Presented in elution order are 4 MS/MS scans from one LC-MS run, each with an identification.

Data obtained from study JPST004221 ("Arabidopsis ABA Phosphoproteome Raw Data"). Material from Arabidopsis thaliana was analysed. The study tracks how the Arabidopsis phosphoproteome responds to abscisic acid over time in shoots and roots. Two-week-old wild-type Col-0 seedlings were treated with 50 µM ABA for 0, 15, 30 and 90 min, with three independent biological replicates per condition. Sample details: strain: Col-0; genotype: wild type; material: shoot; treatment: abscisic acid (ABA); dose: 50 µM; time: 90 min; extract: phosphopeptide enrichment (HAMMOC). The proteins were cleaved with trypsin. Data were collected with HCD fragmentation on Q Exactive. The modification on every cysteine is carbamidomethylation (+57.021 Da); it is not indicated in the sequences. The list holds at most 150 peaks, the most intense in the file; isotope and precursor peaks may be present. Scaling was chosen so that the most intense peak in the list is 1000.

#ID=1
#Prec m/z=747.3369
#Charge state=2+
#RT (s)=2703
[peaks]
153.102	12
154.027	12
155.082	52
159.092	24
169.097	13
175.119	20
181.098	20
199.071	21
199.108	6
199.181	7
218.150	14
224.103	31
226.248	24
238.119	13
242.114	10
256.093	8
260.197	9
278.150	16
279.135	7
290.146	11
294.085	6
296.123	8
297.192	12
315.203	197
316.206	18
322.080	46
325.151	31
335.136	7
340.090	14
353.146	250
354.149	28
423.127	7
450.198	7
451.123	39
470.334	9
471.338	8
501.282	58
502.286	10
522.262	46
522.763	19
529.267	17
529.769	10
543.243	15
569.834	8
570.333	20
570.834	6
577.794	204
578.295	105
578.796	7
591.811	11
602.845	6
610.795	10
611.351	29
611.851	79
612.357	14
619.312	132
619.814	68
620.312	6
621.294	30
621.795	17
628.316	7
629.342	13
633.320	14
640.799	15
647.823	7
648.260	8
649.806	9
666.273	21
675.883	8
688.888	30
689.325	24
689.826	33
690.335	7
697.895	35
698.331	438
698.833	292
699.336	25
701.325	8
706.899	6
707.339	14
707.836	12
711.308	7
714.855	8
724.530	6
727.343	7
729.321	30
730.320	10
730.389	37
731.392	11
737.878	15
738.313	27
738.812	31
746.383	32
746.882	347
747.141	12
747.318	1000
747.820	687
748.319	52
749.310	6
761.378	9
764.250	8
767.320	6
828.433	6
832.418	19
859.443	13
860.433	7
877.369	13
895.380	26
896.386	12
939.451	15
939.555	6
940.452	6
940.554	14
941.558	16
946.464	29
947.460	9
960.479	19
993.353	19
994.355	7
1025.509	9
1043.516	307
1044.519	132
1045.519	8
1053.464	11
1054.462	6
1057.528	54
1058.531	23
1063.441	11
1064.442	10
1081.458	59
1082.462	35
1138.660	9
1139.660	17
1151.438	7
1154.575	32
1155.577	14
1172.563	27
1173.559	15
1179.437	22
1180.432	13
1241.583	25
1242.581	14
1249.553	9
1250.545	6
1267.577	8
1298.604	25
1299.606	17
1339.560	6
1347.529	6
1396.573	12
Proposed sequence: TGT(+79.97)PPQAQTLEDR (confidence 85%); T(+79.97)GTPPQAQTLEDR (confidence 10%)
Too few site-determining ions to place the modification firmly.
Matched peaks, taking the likeliest candidate: 577.794: y10++, 619.312: y11-H3PO4++, 578.295: y10++ 13C, 619.814: y11-H3PO4++ 13C, 1057.528: y9, 322.080: b3-H2O, 1154.575: y10, 1058.531: y9 13C, 175.119: y1, 960.479: y8, 832.418: y7, 529.267: y9++, 1155.577: y10 13C, 633.320: y5, 340.090: b3, 290.146: y2, 529.769: y9++ 13C, 242.114: b3-H3PO4, 761.378: y6, 578.796: y10++ 13C2, 647.823: y12-H3PO4++, 620.312: y11-H3PO4++ 13C2

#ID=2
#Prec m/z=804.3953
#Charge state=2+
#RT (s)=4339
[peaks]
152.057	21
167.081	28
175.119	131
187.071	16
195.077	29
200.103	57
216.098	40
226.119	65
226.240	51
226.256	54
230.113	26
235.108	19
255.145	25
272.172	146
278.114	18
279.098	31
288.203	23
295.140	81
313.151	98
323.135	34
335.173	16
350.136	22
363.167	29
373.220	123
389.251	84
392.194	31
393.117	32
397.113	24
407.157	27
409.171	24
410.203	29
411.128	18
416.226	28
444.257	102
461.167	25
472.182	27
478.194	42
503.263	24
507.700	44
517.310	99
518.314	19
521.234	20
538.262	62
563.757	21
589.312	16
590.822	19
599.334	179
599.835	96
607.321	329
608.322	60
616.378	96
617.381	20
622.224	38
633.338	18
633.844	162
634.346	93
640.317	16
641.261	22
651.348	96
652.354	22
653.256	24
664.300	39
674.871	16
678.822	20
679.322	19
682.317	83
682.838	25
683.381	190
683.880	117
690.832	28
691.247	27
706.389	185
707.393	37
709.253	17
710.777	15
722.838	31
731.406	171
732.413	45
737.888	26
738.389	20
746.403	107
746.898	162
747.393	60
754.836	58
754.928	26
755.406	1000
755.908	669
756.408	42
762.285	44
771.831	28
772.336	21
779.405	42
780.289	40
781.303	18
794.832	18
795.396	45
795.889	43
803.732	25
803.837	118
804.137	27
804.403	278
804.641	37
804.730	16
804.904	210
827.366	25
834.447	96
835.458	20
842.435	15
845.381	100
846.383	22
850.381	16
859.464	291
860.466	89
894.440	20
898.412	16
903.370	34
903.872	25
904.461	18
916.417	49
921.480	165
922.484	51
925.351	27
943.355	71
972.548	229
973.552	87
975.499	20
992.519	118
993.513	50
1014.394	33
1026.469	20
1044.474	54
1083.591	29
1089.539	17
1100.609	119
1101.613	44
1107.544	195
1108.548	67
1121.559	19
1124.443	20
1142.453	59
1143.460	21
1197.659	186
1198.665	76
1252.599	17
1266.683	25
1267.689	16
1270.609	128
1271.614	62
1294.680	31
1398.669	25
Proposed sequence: GSVS(+79.97)PQLQDVQTLR (confidence 99%)
Matched peaks: 755.406: precursor-H3PO4++, 755.908: precursor-H3PO4++ 13C, 859.464: y7, 972.548: y8, 683.381: y12-H3PO4++, 1197.659: y10, 599.334: y10++, 731.406: y6, 633.844: y11-H3PO4++, 175.119: y1, 1100.609: y9, 683.880: y12-H3PO4++ 13C, 517.310: y4, 313.151: b4-H3PO4, 616.378: y5, 651.348: b7-H3PO4, 599.835: y10++ 13C, 634.346: y11-H3PO4++ 13C, 860.466: y7 13C, 973.552: y8 13C, 389.251: y3, 1198.665: y10 13C, 226.119: b3-H2O, 538.262: b6-H3PO4, 732.413: y6 13C, 795.396: precursor-H2O++, 1101.613: y9 13C, 756.408: precursor-H3PO4++ 13C2, 779.405: b8-H3PO4, 393.117: b4-H2O, 1083.591: y9-NH3, 410.203: b5-H3PO4, 230.113: int QT, 1266.683: y11-H3PO4, 682.838: y11++, 288.203: y2, 652.354: b7-H3PO4 13C, 894.440: b9-H3PO4, 617.381: y5 13C, 590.822: y10-NH3++, 518.314: y4 13C, 1121.559: b11-H3PO4, 411.128: b4, 1267.689: y11-H3PO4 13C, 842.435: y7-NH3

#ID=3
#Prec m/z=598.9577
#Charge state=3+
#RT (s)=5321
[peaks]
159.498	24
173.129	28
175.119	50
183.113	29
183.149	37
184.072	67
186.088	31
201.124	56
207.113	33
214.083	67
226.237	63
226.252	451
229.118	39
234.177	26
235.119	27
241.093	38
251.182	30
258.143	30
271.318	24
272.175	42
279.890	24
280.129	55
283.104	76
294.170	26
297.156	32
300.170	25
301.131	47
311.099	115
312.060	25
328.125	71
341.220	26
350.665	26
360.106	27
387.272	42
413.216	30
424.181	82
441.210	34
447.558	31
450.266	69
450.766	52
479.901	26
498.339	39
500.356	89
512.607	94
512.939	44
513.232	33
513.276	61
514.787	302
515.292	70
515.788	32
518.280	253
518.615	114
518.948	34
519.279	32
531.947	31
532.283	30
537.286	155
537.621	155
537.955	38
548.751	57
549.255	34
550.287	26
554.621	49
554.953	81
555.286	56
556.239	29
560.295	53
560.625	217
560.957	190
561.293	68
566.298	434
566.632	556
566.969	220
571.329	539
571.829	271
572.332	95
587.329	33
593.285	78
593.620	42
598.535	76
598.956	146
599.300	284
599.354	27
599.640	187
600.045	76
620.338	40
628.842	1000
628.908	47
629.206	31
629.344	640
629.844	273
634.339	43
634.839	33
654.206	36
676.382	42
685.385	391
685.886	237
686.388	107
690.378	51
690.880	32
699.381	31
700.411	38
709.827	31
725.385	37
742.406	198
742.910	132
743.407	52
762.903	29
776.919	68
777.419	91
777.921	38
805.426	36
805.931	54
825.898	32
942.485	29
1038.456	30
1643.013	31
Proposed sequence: SGS(+79.97)NLDIENMRPLIR (confidence 98%)
Matched peaks: 628.842: y10++, 629.344: y10++ 13C, 566.632: precursor-H3PO4+++ 13C, 571.329: y9++, 566.298: precursor-H3PO4+++, 685.385: y11++, 514.787: y8++, 629.844: y10++ 13C2, 571.829: y9++ 13C, 685.886: y11++ 13C, 566.969: precursor-H3PO4+++ 13C2, 742.406: y12++, 598.956: precursor+++, 742.910: y12++ 13C, 686.388: y11++ 13C2, 572.332: y9++ 13C2, 777.419: y13-H3PO4++ 13C, 593.285: precursor-NH3+++, 328.125: b4-H3PO4, 515.292: y8++ 13C, 450.266: y7++, 776.919: y13-H3PO4++, 214.083: b3-H3PO4, 201.124: int LD-CO, 805.931: y14-H3PO4++ 13C, 450.766: y7++ 13C, 743.407: y12++ 13C2, 175.119: y1, 676.382: y11-H2O++, 593.620: precursor-NH3+++ 13C, 498.339: y4, 229.118: int LD, 777.921: y13-H3PO4++ 13C2, 805.426: y14-H3PO4++, 441.210: b5-H3PO4, 825.898: y13++, 515.788: y8++ 13C2, 556.239: b6-H3PO4, 312.060: b3

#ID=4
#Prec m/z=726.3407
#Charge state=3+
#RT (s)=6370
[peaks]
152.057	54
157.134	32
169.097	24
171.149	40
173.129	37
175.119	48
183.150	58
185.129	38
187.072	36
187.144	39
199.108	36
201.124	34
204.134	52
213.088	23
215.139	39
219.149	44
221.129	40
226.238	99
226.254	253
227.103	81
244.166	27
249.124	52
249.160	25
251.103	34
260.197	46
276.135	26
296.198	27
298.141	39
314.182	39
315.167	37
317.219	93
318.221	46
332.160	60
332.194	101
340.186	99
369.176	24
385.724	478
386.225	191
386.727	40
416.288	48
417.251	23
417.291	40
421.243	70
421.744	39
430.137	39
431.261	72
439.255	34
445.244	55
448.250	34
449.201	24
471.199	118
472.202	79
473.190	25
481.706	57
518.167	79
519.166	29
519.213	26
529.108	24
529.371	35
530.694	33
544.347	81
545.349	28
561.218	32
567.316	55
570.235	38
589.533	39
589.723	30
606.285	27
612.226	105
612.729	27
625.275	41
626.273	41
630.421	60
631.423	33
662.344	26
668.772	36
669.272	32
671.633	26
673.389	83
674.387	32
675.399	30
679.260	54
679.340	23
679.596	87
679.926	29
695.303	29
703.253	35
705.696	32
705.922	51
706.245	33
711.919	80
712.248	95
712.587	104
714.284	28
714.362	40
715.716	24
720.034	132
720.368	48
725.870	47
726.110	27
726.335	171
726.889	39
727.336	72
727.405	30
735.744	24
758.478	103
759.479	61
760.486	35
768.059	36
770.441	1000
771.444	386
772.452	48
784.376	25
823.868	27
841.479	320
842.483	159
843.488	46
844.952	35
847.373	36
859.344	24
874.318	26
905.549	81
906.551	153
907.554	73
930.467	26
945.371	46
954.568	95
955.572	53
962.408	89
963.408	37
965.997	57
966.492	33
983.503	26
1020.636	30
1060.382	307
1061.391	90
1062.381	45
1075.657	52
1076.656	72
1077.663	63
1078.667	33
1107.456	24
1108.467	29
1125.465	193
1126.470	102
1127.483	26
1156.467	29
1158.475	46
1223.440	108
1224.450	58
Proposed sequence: TFT(+79.97)ICGNADYLAPEIVQGK (confidence 90%); T(+79.97)FTICGNADYLAPEIVQGK (confidence 10%)
Too few site-determining ions to place the modification firmly.
Matched peaks, taking the likeliest candidate: 770.441: y7, 385.724: y7++, 771.444: y7 13C, 841.479: y8, 1060.382: b9, 1125.465: b10-H3PO4, 386.225: y7++ 13C, 726.335: precursor+++, 842.483: y8 13C, 1223.440: b10, 1126.470: b10-H3PO4 13C, 332.194: y3, 340.186: int PEI, 954.568: y9, 1061.391: b9 13C, 962.408: b9-H3PO4, 673.389: y6, 227.103: int PE, 544.347: y5, 431.261: y4, 421.243: y8++, 332.160: b3-H3PO4, 1224.450: b10 13C, 445.244: b4-H3PO4, 567.316: int PEIVQ, 955.572: y9 13C, 204.134: y2, 249.124: b2, 772.452: y7 13C2, 843.488: y8 13C2, 386.727: y7++ 13C2, 221.129: a2, 314.182: y3-H2O, 298.141: int APE, 430.137: b3, 421.744: y8++ 13C, 185.129: int LA, 963.408: b9-H3PO4 13C, 315.167: y3-NH3, 187.072: int AD, 199.108: int PE-CO, 847.373: b8-H3PO4, 703.253: b5, 439.255: int PEIV, 157.134: int LA-CO, 674.387: y6 13C, 545.349: y5 13C, 1127.483: b10-H3PO4 13C2, 874.318: b7, 169.097: int AP